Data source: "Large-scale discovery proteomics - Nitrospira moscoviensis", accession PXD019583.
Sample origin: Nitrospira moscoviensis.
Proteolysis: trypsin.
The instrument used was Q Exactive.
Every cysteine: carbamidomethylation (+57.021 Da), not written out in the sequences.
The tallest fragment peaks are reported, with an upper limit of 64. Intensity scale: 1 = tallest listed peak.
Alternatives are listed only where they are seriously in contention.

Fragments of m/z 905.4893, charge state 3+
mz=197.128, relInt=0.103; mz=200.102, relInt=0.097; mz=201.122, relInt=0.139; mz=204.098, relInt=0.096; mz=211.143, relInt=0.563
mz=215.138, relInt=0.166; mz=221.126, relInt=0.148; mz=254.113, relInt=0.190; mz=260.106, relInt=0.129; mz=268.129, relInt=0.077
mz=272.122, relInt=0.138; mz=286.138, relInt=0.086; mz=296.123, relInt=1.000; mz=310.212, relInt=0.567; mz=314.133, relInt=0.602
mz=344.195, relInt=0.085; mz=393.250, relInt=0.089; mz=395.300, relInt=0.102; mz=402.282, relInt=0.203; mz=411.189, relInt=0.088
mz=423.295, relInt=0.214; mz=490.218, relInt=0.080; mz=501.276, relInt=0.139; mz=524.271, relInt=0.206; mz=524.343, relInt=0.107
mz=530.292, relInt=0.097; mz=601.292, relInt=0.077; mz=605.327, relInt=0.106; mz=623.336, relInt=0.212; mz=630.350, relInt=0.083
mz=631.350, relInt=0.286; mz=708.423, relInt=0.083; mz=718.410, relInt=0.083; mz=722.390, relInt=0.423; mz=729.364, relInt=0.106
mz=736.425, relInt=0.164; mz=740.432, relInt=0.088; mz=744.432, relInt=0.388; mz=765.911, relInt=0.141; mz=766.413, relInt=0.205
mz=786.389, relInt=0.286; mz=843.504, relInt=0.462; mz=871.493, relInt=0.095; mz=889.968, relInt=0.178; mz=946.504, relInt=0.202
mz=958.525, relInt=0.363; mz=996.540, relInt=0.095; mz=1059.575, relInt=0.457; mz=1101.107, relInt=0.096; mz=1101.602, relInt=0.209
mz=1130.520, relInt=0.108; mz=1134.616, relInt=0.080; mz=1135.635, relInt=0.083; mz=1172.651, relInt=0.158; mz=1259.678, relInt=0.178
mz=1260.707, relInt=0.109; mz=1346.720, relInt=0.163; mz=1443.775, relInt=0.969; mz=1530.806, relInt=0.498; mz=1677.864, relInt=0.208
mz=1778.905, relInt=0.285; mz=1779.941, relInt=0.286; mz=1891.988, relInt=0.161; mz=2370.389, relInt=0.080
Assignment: SLPSEPLVLTFSPSSLTDVLNDVKR (prob. 99%)
PTMs: none
Elemental formula: C121H200N30O40
Calculated mass: 2713.4538 Da
Precursor error: -2.8 ppm
Matched intensity: 78%
Protein: ABC-type transport system periplasmic binding protein (NITMOv2_1427, A0A0K2GAE3)
Position in protein: 109-133
Observed mass: 2713.446 Da
Order taken from the database: S1-L2, P3-E5, P6-V8, N21-D22, V23-R25
Labelled peaks:
197.13: internal LT-H2O
201.12: b2
211.14: internal LP
215.14: internal LT
254.11: internal SPS-H2O
272.12: internal SPS
296.12: internal PSE-H2O
310.21: internal PLV
314.13: internal PSE
402.28: y3
411.19: internal PSEP
423.30: internal PLVL
524.27: internal PSEPL
524.34: internal PLVLT
530.29: y9²⁺
623.34: internal PSEPLV
630.35: y11²⁺
631.35: y5
722.39: y13²⁺
744.43: y6
765.91: y14²⁺
766.41: y14²⁺+i
843.50: y7
889.97: y16²⁺
946.50: y17²⁺
958.53: y8
1059.58: y9
1101.11: y20²⁺
1101.60: y20²⁺+i
1172.65: y10
1259.68: y11
1346.72: y12
1443.78: y13
1530.81: y14
1677.86: y15
1778.91: y16
1891.99: y17